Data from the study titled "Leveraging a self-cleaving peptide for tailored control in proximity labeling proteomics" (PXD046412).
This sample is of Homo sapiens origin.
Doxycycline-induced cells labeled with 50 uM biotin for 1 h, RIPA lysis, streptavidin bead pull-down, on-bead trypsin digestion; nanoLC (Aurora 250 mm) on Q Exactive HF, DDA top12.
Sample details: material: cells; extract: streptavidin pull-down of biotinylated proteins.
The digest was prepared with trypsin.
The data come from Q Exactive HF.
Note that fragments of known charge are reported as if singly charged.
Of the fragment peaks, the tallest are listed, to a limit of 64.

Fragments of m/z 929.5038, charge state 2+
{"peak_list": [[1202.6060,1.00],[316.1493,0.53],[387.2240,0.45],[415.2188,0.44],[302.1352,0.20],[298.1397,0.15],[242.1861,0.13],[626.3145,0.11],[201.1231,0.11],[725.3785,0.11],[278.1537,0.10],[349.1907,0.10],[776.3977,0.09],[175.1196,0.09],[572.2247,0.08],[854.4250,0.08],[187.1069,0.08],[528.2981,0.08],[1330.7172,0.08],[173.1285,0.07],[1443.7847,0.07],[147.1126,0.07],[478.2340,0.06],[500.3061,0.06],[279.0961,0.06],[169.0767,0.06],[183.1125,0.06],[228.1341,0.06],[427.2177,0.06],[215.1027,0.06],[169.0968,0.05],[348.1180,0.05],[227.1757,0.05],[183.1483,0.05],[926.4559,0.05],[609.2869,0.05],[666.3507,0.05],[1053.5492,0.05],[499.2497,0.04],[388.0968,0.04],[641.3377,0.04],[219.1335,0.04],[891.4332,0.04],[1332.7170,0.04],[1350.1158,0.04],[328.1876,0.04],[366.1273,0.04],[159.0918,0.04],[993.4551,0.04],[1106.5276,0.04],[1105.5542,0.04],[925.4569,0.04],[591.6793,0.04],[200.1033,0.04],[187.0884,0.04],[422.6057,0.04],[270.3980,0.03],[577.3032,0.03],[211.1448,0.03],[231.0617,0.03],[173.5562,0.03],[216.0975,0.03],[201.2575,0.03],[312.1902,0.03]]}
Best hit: LSDVLKPLTDAQVEAMK 0.99
Modifications: none
Mass error: +0.7 ppm
Share of listed intensity explained: 74%
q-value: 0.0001
Taxon: Homo sapiens
Measured neutral mass: 1856.993 Da
Peak identities:
147.1126 y_1
278.1537 y_2
349.1907 y_3
478.2340 y_4
577.3032 y_5
776.3977 y_7
891.4332 y_8
1105.5542 y_10
1202.6060 y_11
1330.7172 y_12
1443.7847 y_13
201.1231 b_2
316.1493 b_3
415.2188 b_4
528.2981 b_5
183.1125 b_2-H2O
298.1397 b_3-H2O
173.1285 a_2
387.2240 a_4
500.3061 a_5
183.1483 int(PL-CO)
187.1069 int(DV-CO)
200.1033 int(AQ)
211.1448 int(PL)
215.1027 int(DV)
228.1341 int(QV)
242.1861 int(LK)
302.1352 int(SDV)
312.1902 int(PLT)
328.1876 int(DVL)
427.2177 int(PLTD)
626.3145 int(PLTDAQ)